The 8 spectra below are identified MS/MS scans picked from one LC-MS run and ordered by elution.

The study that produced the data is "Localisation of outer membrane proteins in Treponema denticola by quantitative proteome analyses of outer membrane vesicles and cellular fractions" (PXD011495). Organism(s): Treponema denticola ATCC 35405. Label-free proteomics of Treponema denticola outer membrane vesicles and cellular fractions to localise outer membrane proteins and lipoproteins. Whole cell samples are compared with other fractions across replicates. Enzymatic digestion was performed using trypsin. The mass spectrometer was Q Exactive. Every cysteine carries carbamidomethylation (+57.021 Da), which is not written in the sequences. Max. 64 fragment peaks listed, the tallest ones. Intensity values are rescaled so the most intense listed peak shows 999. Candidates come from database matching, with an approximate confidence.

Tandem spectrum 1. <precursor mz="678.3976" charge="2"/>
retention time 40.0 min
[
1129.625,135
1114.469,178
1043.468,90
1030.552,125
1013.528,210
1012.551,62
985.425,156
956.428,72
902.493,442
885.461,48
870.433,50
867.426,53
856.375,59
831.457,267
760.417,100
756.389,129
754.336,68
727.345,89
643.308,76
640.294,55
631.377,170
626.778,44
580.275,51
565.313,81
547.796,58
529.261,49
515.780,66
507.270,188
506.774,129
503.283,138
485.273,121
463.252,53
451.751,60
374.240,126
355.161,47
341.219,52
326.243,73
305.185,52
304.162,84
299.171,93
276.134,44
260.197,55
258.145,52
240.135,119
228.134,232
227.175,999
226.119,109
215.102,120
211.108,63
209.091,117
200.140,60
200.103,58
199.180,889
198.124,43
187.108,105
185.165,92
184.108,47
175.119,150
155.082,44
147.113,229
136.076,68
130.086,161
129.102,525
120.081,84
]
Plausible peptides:
  LLVQAAEKENIK: secure, 99%
Molecular formula: C60H106N16O19
Precursor mass error: -1.0 ppm
Organism: Treponema denticola
Peaks accounted for:
129.102  y1-H2O
130.086  y1-NH3
147.113  y1
199.180  a2
200.103  int(QA)
200.140  int(VQ-CO)
227.175  b2
228.134  int(VQ)
240.135  int(EK-H2O)
258.145  int(EK)
260.197  y2
299.171  int(VQA)
326.243  b3
341.219  int(LVQ)
374.240  y3
451.751  y8(2+)
485.273  y4-H2O
503.283  y4
506.774  y9-H2O(2+)
507.270  y9-NH3(2+)
515.780  y9(2+)
565.313  y10(2+)
631.377  y5
760.417  y6
831.457  y7
885.461  y8-NH3
902.493  y8
1012.551  y9-H2O
1013.528  y9-NH3
1030.552  y9
1129.625  y10

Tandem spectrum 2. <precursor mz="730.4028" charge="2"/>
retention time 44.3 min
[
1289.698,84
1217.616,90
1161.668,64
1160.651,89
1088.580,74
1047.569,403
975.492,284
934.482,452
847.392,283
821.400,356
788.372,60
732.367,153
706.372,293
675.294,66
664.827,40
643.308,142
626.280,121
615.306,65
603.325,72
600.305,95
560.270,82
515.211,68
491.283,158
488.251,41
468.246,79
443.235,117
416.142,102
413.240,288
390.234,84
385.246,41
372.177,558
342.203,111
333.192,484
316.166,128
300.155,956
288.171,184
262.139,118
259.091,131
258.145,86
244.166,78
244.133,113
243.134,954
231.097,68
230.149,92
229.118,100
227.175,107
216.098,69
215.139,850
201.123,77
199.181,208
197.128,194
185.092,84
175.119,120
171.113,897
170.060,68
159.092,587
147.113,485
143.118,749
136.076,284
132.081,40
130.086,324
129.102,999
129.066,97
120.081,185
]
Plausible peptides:
  AVEIIIDSQTKDK: secure, 99%
Molecular formula: C63H110N16O23
Precursor mass error: -1.3 ppm
Organism: Treponema denticola
Peaks accounted for:
129.102  y1-H2O
130.086  y1-NH3
143.118  a2
147.113  y1
171.113  b2
262.139  y2
300.155  b3
342.203  int(VEI)
385.246  a4
390.234  y3
413.240  b4
491.283  y4
706.372  y6
821.400  y7
934.482  y8
1047.569  y9
1160.651  y10
1289.698  y11

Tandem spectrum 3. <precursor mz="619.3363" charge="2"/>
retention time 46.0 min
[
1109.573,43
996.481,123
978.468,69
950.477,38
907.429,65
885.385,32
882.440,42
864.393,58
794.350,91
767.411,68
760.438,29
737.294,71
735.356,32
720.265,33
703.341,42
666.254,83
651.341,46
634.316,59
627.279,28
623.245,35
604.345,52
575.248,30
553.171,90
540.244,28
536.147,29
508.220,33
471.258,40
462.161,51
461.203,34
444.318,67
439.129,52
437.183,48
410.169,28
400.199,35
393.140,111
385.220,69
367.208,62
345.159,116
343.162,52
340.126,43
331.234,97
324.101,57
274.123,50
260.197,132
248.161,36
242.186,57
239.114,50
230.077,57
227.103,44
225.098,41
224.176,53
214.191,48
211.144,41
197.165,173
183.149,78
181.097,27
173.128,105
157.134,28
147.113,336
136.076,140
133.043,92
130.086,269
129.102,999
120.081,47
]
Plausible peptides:
  KINDYCLAIK: secure, 99%
Molecular formula: C55H92N14O16S
Precursor mass error: +3.6 ppm
Organism: Treponema denticola
Peaks accounted for:
129.102  y1-H2O
130.086  y1-NH3
133.043  imm(C(cam))
136.076  imm(Y)
147.113  y1
214.191  a2
224.176  b2-H2O
242.186  b2
260.197  y2
331.234  y3
343.162  int(IND)
345.159  int(CLA)
393.140  int(NDY)
437.183  int(YCL)
439.129  int(DYC)
444.318  y4
471.258  b4
508.220  int(YCLA)
553.171  int(NDYC)
604.345  y5
634.316  b5
767.411  y6
794.350  b6
882.440  y7
907.429  b7
950.477  a8
978.468  b8
996.481  y8
1109.573  y9

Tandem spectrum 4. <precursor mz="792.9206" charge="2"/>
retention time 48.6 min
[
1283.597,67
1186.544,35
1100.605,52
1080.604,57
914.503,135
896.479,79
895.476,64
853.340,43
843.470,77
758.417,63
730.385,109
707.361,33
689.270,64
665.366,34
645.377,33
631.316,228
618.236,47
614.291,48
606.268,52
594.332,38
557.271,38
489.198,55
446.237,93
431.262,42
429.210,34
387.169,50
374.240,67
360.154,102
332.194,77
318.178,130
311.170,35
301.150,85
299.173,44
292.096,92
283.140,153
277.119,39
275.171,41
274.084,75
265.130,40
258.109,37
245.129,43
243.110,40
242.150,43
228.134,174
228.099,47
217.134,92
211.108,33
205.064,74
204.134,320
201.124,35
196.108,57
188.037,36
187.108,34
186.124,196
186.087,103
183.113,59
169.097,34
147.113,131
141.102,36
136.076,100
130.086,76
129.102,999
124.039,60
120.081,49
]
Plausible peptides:
  INAGESVALVGQNGAGK: secure, 99%
Molecular formula: C66H113N21O24
Precursor mass error: -0.1 ppm
Organism: Treponema denticola
Peaks accounted for:
129.102  y1-H2O
130.086  y1-NH3
147.113  y1
186.087  int(GAG)
186.124  y2-H2O
187.108  y2-NH3
204.134  y2
211.108  b2-NH3
228.134  b2
243.110  int(NAG)
258.109  int(AGE)
275.171  y3
299.173  b3
332.194  y4
429.210  y5-NH3
446.237  y5
557.271  y6-NH3
614.291  y7-NH3
631.316  y7
730.385  y8
843.470  y9
914.503  y10
1100.605  y12
Probably co-isolated: GM(ox)SLVALHNGGGVGIGK [z=2] - b2 205.064, b3 292.096, y4 374.240, y9 758.417, y10 895.476

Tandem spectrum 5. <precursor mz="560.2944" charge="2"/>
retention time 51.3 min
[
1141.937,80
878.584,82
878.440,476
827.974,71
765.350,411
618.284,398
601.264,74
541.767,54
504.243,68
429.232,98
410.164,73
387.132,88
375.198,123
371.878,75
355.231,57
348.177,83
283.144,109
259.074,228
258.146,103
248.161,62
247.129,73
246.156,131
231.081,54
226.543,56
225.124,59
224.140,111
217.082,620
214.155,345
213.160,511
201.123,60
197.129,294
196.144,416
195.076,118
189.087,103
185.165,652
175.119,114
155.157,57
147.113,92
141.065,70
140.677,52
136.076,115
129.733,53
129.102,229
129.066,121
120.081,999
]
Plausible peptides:
  QLLFNEEAR: secure, 99%
Molecular formula: C49H78N14O16
Precursor mass error: +2.0 ppm
Organism: Treponema denticola
Peaks accounted for:
120.081  imm(F)
175.119  y1
214.155  a2
224.140  b2-H2O
225.124  b2-NH3
246.156  y2
355.231  b3
375.198  y3
504.243  y4
601.264  y5-NH3
618.284  y5
765.350  y6
878.440  y7

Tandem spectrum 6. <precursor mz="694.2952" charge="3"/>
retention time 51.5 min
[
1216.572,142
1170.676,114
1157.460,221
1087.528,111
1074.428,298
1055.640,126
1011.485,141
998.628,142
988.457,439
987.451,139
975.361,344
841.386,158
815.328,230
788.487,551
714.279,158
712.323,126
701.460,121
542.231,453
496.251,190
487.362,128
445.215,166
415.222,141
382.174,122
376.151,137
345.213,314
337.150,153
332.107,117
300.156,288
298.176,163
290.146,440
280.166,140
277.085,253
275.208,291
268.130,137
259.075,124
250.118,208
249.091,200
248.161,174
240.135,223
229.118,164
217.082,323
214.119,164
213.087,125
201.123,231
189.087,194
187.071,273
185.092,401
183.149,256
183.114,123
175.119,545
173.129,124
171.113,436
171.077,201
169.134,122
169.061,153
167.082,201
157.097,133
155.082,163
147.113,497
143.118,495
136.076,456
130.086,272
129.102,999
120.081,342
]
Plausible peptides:
  EGVNYPSIM(ox)VCTGDHDDR: probable, 90%
Molecular formula: C84H129N25O33S2
Precursor mass error: +0.6 ppm
Organism: Treponema denticola
Peaks accounted for:
136.076  imm(Y)
169.061  b2-H2O
175.119  y1
187.071  b2
268.130  b3-H2O
280.166  int(PSI-H2O)
290.146  y2
298.176  int(PSI)
382.174  b4-H2O
445.215  int(PSIM(ox))
542.231  y4
714.279  y6
815.328  y7
975.361  y8
1074.428  y9
1157.460  y10-CH4SO

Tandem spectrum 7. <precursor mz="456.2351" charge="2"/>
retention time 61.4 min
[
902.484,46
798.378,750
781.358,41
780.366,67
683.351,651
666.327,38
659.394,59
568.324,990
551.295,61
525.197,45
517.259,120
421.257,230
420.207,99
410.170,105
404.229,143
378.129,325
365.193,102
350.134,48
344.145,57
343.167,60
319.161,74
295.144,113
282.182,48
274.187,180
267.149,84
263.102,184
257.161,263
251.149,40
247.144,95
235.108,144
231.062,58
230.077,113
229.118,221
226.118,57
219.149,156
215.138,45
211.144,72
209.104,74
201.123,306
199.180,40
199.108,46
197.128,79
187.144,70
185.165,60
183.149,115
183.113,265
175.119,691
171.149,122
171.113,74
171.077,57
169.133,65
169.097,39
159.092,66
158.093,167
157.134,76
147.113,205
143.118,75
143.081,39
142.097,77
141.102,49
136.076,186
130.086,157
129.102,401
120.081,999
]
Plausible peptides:
  IDDFFVR: secure, 99%
Molecular formula: C43H62N10O12
Precursor mass error: +0.9 ppm
Organism: Treponema denticola
Peaks accounted for:
120.081  imm(F)
158.093  y1-NH3
175.119  y1
201.123  a2
219.149  int(FV-CO)
229.118  b2
231.062  int(DD)
235.108  int(DF-CO)
247.144  int(FV)
257.161  y2-NH3
263.102  int(DF)
267.149  int(FF-CO)
274.187  y2
295.144  int(FF)
344.145  b3
378.129  int(DDF)
404.229  y3-NH3
410.170  int(DFF)
421.257  y3
525.197  int(DDFF)
551.295  y4-NH3
568.324  y4
666.327  y5-NH3
683.351  y5
780.366  y6-H2O
781.358  y6-NH3
798.378  y6

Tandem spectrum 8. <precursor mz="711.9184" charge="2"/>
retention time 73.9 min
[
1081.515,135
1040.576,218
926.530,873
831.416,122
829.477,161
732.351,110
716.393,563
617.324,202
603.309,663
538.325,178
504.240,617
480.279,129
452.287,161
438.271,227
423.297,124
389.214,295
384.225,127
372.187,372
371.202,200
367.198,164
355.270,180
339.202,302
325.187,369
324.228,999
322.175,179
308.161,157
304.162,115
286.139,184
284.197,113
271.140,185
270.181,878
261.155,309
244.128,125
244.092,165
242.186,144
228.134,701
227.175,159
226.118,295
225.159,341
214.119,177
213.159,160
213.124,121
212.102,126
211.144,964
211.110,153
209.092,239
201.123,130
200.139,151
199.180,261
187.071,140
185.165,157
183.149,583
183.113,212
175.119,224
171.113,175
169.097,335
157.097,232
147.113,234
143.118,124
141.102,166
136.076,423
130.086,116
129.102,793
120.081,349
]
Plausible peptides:
  VGLLNPIIVDQNK: secure, 99%
Molecular formula: C64H111N17O19
Precursor mass error: -1.4 ppm
Organism: Treponema denticola
Peaks accounted for:
129.102  a2
130.086  y1-NH3
147.113  y1
157.097  b2
242.186  a3
244.128  y2-NH3
261.155  y2
270.181  b3
284.197  int(GLL)
324.228  int(PII)
325.187  int(LNP)
371.202  y3-H2O
372.187  y3-NH3
389.214  y3
423.297  int(PIIV)
438.271  int(LLNP)
480.279  b5-NH3
504.240  y4
538.325  int(PIIVD)
603.309  y5
716.393  y6
829.477  y7
926.530  y8
1040.576  y9